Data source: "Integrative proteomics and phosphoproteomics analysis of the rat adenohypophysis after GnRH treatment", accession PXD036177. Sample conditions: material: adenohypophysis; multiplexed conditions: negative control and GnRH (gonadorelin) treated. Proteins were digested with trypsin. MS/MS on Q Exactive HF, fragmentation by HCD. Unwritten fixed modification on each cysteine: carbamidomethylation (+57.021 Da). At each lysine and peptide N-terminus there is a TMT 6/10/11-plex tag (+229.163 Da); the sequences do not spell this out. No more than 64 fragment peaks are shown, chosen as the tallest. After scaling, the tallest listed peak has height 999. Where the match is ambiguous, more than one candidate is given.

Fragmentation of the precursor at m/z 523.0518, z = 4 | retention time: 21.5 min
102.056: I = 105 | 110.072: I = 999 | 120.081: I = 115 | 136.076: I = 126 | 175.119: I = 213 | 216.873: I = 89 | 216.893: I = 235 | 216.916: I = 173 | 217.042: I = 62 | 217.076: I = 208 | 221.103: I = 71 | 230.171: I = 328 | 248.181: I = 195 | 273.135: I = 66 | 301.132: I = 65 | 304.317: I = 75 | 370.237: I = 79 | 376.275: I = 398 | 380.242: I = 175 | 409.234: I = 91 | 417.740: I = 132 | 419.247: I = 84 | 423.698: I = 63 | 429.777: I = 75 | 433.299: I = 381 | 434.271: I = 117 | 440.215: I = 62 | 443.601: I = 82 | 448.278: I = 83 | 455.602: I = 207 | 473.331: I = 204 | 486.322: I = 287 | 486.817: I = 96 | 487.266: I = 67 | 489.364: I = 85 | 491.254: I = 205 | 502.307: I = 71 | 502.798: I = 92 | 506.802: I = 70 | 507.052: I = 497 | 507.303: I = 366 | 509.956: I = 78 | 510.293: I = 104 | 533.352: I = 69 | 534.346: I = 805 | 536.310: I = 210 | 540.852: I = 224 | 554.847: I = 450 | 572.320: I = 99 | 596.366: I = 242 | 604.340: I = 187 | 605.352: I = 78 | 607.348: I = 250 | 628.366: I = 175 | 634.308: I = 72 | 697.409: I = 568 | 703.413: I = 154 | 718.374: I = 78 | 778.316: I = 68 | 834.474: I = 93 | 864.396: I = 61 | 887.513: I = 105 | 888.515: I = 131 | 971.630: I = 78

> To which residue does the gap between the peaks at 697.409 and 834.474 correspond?
The spacing comes out at 137.065. That corresponds to histidine (H), residue mass 137.059.

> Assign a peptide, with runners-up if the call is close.
  KGDVLHM[Oxidation]HYTGK, 0.99

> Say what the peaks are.
376.28 -> y1; 433.30 -> y2; 534.35 -> y3; 697.41 -> y4; 834.47 -> y5; 417.74 -> y5(2+); 491.25 -> y6(2+); 380.24 -> b3(2+); 429.78 -> b4(2+); 971.63 -> b5; 486.32 -> b5(2+); 554.85 -> b6(2+); 370.24 -> b6(3+); 628.37 -> b7(2+); 419.25 -> b7(3+); 507.05 -> prec-CH4SO(4+); 273.14 -> internal HY-CO; 301.13 -> internal HY; 110.07 -> imm. H; 136.08 -> imm. Y; 230.17 -> intact tag; 507.30 -> prec-CH4SO(4+) isotope

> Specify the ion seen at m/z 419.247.
m/z 419.247 is due to b7(3+), that is, the first 7 residues (KGDVLHM), charge 3+.

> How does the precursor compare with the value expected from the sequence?
We calculate m/z 523.0512, so the error is +1.1 ppm.

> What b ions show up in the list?
b3, b4, b5, b6 and b7.